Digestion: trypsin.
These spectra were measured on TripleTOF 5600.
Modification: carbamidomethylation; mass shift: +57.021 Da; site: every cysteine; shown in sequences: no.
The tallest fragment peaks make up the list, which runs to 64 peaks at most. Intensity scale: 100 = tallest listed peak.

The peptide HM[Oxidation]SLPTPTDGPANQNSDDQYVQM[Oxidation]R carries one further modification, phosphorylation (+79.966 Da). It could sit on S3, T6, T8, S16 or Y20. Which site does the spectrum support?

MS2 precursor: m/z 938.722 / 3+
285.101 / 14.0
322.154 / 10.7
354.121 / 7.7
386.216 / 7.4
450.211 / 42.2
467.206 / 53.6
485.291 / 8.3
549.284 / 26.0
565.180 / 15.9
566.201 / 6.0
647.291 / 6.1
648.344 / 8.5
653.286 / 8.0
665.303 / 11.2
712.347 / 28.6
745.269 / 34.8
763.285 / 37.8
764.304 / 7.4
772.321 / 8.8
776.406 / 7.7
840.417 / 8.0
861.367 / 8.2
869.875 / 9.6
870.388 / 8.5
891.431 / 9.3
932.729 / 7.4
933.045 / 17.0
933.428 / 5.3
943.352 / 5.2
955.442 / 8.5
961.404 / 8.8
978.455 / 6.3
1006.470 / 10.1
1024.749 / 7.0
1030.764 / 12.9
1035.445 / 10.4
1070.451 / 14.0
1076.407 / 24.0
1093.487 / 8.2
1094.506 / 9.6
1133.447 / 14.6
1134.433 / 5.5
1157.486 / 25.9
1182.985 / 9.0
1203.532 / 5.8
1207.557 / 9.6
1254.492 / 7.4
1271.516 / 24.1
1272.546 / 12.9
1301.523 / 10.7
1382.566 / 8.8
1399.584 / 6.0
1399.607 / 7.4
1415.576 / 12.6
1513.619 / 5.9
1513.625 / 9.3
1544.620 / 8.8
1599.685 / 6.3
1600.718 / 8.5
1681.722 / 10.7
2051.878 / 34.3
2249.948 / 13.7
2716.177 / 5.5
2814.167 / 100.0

HM[Oxidation]S[Phospho]LPTPTDGPANQNSDDQYVQM[Oxidation]R, modified at S3. b_4 at 565.180 and y_20 at 2249.948: consistent with S3, not with T6. The evidence from b_4 at 565.180, b_6 at 763.285 and y_18 at 2051.878 fits S3 and not T8. Putting the modification on S3 matches b_6 at 763.285, y_9 at 1157.486 and y_18 at 2051.878; putting it on S16 does not.

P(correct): 0.98
Ion assignments: b_2 (285.101), y_2 (322.154), b_3-H3PO4 (354.121), y_3-CH4SO (386.216), y_3 (450.211), b_4-H3PO4 (467.206), y_4 (549.284), b_4 (565.180), y_5-CH4SO (648.344), b_6-H3PO4 (665.303), y_5 (712.347), b_6-H2O (745.269), b_6 (763.285), b_14^2+ (772.321), y_6-CH4SO (776.406), y_6 (840.417), y_15-NH3^2+ (861.367), y_15^2+ (869.875), y_7-CH4SO (891.431), p-H2O^3+ (932.729), p-NH3^3+ (933.045), y_7 (955.442), b_8 (961.404), b_10-H3PO4 (1035.445), y_8 (1070.451), b_9 (1076.407), y_9-CH4SO (1093.487), b_10 (1133.447), y_9 (1157.486), b_21^2+ (1182.985), b_12-H3PO4 (1203.532), y_10-NH3 (1254.492), y_10 (1271.516), b_12 (1301.523), y_11-NH3 (1382.566), y_11 (1399.584), b_13 (1415.576), y_12 (1513.625), y_14 (1681.722), y_18 (2051.878), y_20 (2249.948)